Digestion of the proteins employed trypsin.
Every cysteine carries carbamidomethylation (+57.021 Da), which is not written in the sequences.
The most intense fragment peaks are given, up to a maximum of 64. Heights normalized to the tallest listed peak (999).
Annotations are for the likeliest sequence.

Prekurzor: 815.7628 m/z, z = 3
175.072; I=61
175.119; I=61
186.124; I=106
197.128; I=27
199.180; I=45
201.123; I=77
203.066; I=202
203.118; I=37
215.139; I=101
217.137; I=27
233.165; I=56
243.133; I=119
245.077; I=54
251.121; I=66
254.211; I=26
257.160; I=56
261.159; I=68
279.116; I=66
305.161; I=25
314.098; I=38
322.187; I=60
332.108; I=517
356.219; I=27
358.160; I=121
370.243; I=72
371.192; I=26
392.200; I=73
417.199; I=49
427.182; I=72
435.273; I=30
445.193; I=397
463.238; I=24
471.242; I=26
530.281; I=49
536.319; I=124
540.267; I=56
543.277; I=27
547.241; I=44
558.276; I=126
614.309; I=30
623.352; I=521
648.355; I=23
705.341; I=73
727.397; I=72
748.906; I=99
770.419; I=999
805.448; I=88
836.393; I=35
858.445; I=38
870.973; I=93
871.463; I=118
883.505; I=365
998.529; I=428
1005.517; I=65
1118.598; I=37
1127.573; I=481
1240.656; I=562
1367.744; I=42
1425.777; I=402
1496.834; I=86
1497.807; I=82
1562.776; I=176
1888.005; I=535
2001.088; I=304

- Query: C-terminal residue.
  R, that is, arginine.

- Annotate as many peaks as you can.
  y1 +R (175.119); y2 +F (322.187); y3 +L (435.273); y4 +T (536.319); y5 +S (623.352); y6 +F (770.419); y7 +I (883.505); y8 +D (998.529); y9 +E (1127.573); y10 +L (1240.656); y12 +GK (1425.777); y13^2+ +A (748.906); y14^2+ +L (805.448); y15^2+ +M (870.973); y16 +F (1888.005); y17 +L (2001.088); b2 +SD (203.066); b3 +E (332.108); b4 +L (445.193); b5 +L (558.276); b6 +F (705.341); b7 +M (836.393); b14 (1562.776); y2-NH3 (305.161); b3-H2O (314.098); b4-H2O (427.182); b5-H2O (540.267); a2 (175.072); a4 (417.199); a5 (530.281); internal GK (186.124); internal TL-H2O (197.128); internal TL (215.139); internal LF-CO (233.165); internal EL (243.133); internal DE (245.077); internal FM-CO (251.121); internal AGK (257.160); internal LF (261.159); internal FM (279.116); internal ELL (356.219); internal DEL (358.160); internal LAGK (370.243); internal LFM (392.200); internal FMLA (463.238); internal DELL (471.242)

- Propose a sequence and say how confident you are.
  SDELLFMLAGKLEDIFSTLFR (confidence 0.99)

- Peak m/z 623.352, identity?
  Peak at m/z 623.352, assigned y5: the last 5 residues (STLFR), charge 1+.

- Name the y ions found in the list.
  y1, y2, y3, y4, y5, y6, y7, y8, y9, y10, y12, y13, y14, y15, y16 and y17.